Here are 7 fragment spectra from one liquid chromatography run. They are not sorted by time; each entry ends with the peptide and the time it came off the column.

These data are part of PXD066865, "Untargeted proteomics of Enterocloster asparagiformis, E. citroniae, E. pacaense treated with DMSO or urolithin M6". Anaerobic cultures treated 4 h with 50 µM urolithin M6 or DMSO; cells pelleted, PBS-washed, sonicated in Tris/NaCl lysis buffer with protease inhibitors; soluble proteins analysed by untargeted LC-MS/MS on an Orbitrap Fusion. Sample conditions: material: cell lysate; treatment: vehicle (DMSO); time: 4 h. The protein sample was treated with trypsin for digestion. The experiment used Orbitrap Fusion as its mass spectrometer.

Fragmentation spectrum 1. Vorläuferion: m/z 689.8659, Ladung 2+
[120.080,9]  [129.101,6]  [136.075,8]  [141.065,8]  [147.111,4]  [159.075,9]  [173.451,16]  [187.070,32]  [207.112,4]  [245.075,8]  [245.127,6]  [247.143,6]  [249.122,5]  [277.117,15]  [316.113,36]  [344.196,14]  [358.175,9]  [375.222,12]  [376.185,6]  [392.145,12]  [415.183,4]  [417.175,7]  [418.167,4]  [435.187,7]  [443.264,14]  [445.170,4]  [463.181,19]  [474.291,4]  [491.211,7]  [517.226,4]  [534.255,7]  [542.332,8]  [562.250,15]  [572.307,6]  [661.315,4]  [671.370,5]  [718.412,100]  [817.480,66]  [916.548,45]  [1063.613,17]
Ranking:
1. ADEFVVPFVVEK (confident, 99%)
Identified fragments: 147.111 -> y1; 375.222 -> y3; 474.291 -> y4; 718.412 -> y6; 817.480 -> y7; 916.548 -> y8; 1063.613 -> y9; 187.070 -> b2; 316.113 -> b3; 463.181 -> b4; 562.250 -> b5; 661.315 -> b6; 129.101 -> y1-H2O; 445.170 -> b4-H2O; 159.075 -> a2; 435.187 -> a4; 534.255 -> a5; 245.075 -> internal DE; 245.127 -> internal PF; 247.143 -> internal FV; 249.122 -> internal EF-CO; 277.117 -> internal EF; 344.196 -> internal VPF; 358.175 -> internal EFV-H2O; 376.185 -> internal EFV; 392.145 -> internal DEF; 443.264 -> internal FVVP; 491.211 -> internal DEFV; 572.307 -> internal PFVVE; 120.080 -> F immonium
Elution time: 122.3 minutes

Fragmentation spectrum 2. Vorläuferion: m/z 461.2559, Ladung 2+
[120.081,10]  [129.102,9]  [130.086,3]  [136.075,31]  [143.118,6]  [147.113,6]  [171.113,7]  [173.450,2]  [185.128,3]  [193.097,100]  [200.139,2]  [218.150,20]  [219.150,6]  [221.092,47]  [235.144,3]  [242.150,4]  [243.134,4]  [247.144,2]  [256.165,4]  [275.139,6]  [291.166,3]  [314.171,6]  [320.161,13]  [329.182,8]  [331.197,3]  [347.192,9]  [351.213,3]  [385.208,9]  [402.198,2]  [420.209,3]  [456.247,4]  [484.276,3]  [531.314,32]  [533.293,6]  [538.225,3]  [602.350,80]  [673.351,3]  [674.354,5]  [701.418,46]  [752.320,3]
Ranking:
1. GYVAALEAK (confident, 99%)
Identified fragments: 147.113 -> y1; 218.150 -> y2; 347.192 -> y3; 531.314 -> y5; 602.350 -> y6; 701.418 -> y7; 351.213 -> y7++; 221.092 -> b2; 320.161 -> b3; 129.102 -> y1-H2O; 130.086 -> y1-NH3; 200.139 -> y2-H2O; 329.182 -> y3-H2O; 193.097 -> a2; 143.118 -> internal VA-CO; 171.113 -> internal VA; 185.128 -> internal AL; 242.150 -> internal VAA; 243.134 -> internal LE; 256.165 -> internal AAL; 314.171 -> internal ALE; 385.208 -> internal AALE; 136.075 -> Y immonium
Elution time: 64.7 minutes

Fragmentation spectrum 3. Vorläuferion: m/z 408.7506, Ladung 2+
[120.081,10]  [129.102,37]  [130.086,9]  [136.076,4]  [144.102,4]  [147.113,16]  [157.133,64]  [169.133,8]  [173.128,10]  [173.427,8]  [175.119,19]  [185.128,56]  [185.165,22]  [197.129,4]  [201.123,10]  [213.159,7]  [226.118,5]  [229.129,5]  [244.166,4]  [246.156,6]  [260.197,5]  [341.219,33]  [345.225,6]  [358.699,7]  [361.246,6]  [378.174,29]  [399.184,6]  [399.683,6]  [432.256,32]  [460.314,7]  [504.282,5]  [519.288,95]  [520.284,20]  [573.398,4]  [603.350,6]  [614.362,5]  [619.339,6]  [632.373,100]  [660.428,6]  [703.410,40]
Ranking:
1. LALSSVAR (confident, 99%)
Identified fragments: 175.119 -> y1; 246.156 -> y2; 345.225 -> y3; 432.256 -> y4; 519.288 -> y5; 632.373 -> y6; 703.410 -> y7; 185.128 -> b2; 229.129 -> y2-NH3; 614.362 -> y6-H2O; 157.133 -> a2; 173.128 -> internal LS-CO; 201.123 -> internal LS
Elution time: 62.0 minutes

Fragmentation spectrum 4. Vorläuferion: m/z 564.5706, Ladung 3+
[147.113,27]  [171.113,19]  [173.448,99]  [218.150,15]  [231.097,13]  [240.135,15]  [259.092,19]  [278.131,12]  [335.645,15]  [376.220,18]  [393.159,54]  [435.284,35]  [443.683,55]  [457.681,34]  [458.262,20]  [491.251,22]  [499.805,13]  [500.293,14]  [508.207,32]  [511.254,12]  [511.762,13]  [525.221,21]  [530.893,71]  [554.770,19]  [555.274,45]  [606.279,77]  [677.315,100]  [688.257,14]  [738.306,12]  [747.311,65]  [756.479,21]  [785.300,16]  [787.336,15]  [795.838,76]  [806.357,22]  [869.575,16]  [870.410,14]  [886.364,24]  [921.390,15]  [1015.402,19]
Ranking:
1. TPGREDDDEADDSAAK (confident, 99%)
Identified fragments: 147.113 -> y1; 218.150 -> y2; 376.220 -> y4; 491.251 -> y5; 606.279 -> y6; 677.315 -> y7; 806.357 -> y8; 921.390 -> y9; 747.311 -> y14++; 795.838 -> y15++; 530.893 -> y15+++; 886.364 -> b8; 443.683 -> b8++; 1015.402 -> b9; 508.207 -> b9++; 738.306 -> y14-H2O++; 787.336 -> y15-NH3++; 171.113 -> a2
Elution time: 27.5 minutes

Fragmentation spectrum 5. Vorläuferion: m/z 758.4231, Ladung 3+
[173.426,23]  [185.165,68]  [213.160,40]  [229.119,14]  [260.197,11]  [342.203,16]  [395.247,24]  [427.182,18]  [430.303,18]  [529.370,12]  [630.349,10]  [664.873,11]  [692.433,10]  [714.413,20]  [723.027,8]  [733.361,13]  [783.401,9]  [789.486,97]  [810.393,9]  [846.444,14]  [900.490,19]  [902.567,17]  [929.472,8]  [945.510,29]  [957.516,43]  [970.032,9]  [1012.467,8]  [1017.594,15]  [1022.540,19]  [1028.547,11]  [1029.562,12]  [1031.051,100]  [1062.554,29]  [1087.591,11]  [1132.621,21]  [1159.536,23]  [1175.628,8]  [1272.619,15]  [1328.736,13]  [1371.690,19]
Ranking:
1. VLFNTDRVPVDDLPYVGLLK (confident, 99%)
Identified fragments: 260.197 -> y2; 430.303 -> y4; 529.370 -> y5; 692.433 -> y6; 789.486 -> y7; 395.247 -> y7++; 902.567 -> y8; 1017.594 -> y9; 1132.621 -> y10; 1328.736 -> y12; 664.873 -> y12++; 714.413 -> y13++; 900.490 -> y16++; 957.516 -> y17++; 1031.051 -> y18++; 1087.591 -> y19++; 213.160 -> b2; 846.444 -> b7; 945.510 -> b8; 1371.690 -> b12; 1022.540 -> y18-NH3++; 185.165 -> a2; 229.119 -> internal DL; 427.182 -> internal PVDD
Elution time: 133.6 minutes

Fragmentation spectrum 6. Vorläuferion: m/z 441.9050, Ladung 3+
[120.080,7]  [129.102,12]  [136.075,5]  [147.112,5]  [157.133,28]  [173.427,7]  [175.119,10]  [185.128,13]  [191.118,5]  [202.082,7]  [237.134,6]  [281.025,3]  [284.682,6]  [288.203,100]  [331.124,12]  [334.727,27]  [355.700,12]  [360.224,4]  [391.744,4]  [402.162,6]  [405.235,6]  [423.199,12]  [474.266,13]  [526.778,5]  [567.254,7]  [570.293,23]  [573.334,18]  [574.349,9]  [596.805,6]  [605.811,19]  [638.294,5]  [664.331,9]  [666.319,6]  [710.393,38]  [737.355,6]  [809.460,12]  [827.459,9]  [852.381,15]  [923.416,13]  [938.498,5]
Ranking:
1. LASNEVHVADIR (confident, 99%)
Identified fragments: 175.119 -> y1; 288.203 -> y2; 474.266 -> y4; 573.334 -> y5; 710.393 -> y6; 355.700 -> y6++; 809.460 -> y7; 405.235 -> y7++; 938.498 -> y8; 526.778 -> y9++; 570.293 -> y10++; 605.811 -> y11++; 185.128 -> b2; 596.805 -> y11-H2O++; 157.133 -> a2; 202.082 -> internal SN; 237.134 -> internal VH; 331.124 -> internal SNE; 402.162 -> internal ASNE; 423.199 -> internal HVAD
Elution time: 60.2 minutes

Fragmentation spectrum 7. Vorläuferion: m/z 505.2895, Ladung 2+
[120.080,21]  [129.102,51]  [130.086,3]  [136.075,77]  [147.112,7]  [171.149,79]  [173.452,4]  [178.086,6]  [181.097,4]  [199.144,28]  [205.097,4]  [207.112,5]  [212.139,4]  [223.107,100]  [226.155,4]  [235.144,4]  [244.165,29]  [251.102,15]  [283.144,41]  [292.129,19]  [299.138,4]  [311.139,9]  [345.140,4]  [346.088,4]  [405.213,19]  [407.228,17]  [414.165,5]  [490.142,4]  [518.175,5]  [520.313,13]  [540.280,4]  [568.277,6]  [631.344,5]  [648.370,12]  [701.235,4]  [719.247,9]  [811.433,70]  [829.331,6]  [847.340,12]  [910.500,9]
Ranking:
1. VVYQIYPK (confident, 99%)
Identified fragments: 147.112 -> y1; 244.165 -> y2; 407.228 -> y3; 520.313 -> y4; 648.370 -> y5; 811.433 -> y6; 910.500 -> y7; 199.144 -> b2; 129.102 -> y1-H2O; 130.086 -> y1-NH3; 226.155 -> y2-H2O; 631.344 -> y5-NH3; 171.149 -> a2; 292.129 -> internal YQ; 405.213 -> internal YQI; 568.277 -> internal YQIY; 136.075 -> Y immonium
Elution time: 73.1 minutes